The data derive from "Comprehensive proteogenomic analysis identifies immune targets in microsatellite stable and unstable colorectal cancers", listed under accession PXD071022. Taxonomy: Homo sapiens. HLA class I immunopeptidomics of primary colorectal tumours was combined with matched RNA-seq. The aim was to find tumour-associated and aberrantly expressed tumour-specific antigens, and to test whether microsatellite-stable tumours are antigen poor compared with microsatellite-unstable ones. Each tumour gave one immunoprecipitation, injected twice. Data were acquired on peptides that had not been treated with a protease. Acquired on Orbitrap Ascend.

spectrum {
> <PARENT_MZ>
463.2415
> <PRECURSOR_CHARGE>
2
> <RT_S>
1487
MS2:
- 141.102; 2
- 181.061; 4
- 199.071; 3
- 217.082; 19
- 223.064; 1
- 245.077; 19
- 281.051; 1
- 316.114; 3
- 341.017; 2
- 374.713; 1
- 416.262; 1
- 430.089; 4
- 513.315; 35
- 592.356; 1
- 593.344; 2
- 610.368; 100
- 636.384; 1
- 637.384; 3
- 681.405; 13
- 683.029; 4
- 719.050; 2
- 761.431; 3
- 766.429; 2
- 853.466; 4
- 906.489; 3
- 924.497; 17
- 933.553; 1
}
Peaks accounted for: 416.262 y4 | 513.315 y5 +P | 610.368 y6 +P | 681.405 y7 +A | 245.077 b2 +DE | 316.114 b3 +A | 593.344 y6-17 | 217.082 a2
Top hit: DEAPPARVA (prob. 99%)
Modified residues: none
Elemental formula: C39H64N12O14
Mass error: +2.1 ppm
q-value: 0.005
Protein match: SH3 domain and tetratricopeptide repeat-containing protein 1 (SH3TC1, Q8TE82)
Organism: Homo sapiens